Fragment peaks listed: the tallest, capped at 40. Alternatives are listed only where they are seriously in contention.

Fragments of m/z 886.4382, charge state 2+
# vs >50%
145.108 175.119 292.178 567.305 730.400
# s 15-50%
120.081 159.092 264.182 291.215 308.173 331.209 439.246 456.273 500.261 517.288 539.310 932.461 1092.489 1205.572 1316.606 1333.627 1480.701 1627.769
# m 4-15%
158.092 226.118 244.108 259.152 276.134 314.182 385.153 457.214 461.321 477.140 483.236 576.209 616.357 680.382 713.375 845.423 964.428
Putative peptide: [iTRAQ4plex]-FFQLC[Carbamidomethyl]SDNVWGVR (near certain)
Theoretical neutral mass: 1770.8634 Da
Mass error: -0.9 ppm
Intensity explained: 82%
Backbone bonds with an ion: 11 of 12
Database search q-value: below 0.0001
Taxon: Mus musculus
Observed mass: 1770.862 Da
Annotated peaks:
y6	730.400
whole tag	145.108
y1	175.119
b3	567.305
b1	292.178
y9	1092.489
y10	1205.572
imm W	159.092
a1	264.182
y4	517.288
y12	1480.701
y4-NH3	500.261
b2	439.246
a3	539.310
y8	932.461
y3	331.209
imm F	120.081
y11-NH3	1316.606
y11	1333.627
int. FQ	276.134
int. C[Carbamidomethyl]SDN	477.140
y1-NH3	158.092
y6-NH3	713.375
y5	616.357
int. WG	244.108
y3-NH3	314.182
y7	845.423

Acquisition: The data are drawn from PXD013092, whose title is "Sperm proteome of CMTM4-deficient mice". Material from Mus musculus was analysed. The sample: material: sperm; itraq mix: Cmtm4 knockout and wild type. The proteins were cleaved with trypsin. Mass spectrometer: Q Exactive.